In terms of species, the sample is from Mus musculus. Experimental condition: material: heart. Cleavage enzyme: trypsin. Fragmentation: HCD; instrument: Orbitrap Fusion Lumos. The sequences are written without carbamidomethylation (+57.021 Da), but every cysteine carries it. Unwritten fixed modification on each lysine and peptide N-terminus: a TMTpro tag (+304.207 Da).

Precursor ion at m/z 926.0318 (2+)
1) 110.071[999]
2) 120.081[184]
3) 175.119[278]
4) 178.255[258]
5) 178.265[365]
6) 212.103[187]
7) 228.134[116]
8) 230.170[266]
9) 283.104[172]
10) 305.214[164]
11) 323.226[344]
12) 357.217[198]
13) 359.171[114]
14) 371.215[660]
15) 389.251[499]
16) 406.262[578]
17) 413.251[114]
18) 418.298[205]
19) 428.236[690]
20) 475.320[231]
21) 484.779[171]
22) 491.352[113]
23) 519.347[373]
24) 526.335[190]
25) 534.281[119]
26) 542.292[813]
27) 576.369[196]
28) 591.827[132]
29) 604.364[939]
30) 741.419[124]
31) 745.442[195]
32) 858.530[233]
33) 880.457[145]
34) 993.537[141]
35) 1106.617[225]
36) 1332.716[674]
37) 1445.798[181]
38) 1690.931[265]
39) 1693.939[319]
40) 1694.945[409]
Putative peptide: TLPELITQFDLTR
Assignment confidence: secure
Modified residues: only the fixed ones | Molecular formula: C78[13C]7H140N18[15N]2O25 | Calculated monoisotopic mass: 1850.0474 Da | Bond coverage: 7 of 12 | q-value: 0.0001 | Measured neutral mass: 1850.049 Da
Annotation:
ion	m/z
imm F	120.08
y1	175.12
intact tag	305.21
y3	389.25
b1	406.26
a2	491.35
b2	519.35
b4	745.44
b5	858.53
y7	880.46
y8	993.54
y9	1106.62
y11	1332.72
y12	1445.80